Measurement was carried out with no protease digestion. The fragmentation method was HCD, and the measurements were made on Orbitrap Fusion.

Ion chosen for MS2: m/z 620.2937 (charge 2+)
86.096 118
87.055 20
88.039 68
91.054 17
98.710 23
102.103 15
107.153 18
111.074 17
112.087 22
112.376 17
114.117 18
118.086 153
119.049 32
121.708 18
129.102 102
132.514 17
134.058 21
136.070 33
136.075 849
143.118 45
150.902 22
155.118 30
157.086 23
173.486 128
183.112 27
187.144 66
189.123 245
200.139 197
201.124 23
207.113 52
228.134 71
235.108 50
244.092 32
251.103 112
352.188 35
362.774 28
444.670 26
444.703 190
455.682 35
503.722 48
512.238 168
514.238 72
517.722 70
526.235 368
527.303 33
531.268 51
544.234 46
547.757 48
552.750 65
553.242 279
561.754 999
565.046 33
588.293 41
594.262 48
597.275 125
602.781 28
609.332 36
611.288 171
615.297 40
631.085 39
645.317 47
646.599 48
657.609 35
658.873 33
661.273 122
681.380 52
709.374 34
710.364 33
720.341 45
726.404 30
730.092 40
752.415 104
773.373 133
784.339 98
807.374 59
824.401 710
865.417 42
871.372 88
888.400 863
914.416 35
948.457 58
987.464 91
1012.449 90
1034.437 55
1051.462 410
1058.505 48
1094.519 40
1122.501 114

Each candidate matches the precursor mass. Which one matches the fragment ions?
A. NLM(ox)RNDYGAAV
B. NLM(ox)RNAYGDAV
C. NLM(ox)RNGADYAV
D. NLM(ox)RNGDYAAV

C
Match counts for b and y ions: 11 for A, 11 for B, 15 for C and 11 for D.

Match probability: 0.99
Peak identities: 118.086 [y1+] | 189.123 [y2+] | 352.188 [y3+] | 865.417 [y8+] | 1012.449 [y9+] | 228.134 [b2+] | 531.268 [b4+] | 645.317 [b5+] | 773.373 [b7+] | 888.400 [b8+] | 444.703 [b8++] | 1051.462 [b9+] | 526.235 [b9++] | 1122.501 [b10+] | 561.754 [b10++] | 948.457 [y9-CH4SO+] | 709.374 [b7-CH4SO+] | 824.401 [b8-CH4SO+] | 871.372 [b8-NH3+] | 987.464 [b9-CH4SO+] | 1034.437 [b9-NH3+] | 517.722 [b9-NH3++] | 1058.505 [b10-CH4SO+] | 552.750 [b10-H2O++] | 553.242 [b10-NH3++] | 87.055 [a1+] | 200.139 [a2+] | 588.293 [p-CH4SO++] | 611.288 [p-H2O++] | 207.113 [int(YA-CO)] | 235.108 [int(YA)] | 244.092 [int(GAD)] | 86.096 [imm. L/I] | 88.039 [imm. D] | 112.087 [imm. R-NH3] | 136.075 [imm. Y]